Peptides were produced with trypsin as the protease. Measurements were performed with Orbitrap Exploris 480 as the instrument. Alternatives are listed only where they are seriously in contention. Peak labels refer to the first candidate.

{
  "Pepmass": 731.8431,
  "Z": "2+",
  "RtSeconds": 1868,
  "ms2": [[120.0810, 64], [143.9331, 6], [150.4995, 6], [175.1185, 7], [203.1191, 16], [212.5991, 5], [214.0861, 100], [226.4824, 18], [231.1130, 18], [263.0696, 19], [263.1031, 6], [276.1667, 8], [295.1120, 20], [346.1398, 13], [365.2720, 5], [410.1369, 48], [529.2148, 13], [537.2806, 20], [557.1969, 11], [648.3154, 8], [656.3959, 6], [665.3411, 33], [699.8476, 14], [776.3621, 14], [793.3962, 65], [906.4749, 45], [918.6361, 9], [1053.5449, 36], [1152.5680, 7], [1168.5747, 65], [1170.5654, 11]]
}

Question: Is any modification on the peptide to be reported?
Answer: Yes, this peptide carries oxidation on M2.

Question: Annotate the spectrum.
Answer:
175.12  y1 +R
276.17  y2 +T
537.28  y4 +NF
665.34  y5 +Q
793.40  y6 +Q
906.47  y7 +L
1053.54  y8 +F
1168.57  y9 +D
295.11  b2 +FM(+15.99)
410.14  b3 +D
557.20  b4 +F
648.32  y5-NH3
776.36  y6-NH3
231.11  b2-CH4SO
346.14  b3-CH4SO
529.21  a4
699.85  prec-CH4SO++
263.07  int(M(+15.99)D)
263.10  int(DF)
120.08  F immonium

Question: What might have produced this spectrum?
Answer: FM(+15.99)DFLQQNFTR
Est. probability: 0.99

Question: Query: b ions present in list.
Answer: b2, b3 and b4.

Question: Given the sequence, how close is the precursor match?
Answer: By calculation the m/z is 731.8428, which means an error of +0.4 ppm.

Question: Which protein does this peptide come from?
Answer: Protein DIA2 (DIA2, Q08496), residues 264 to 274.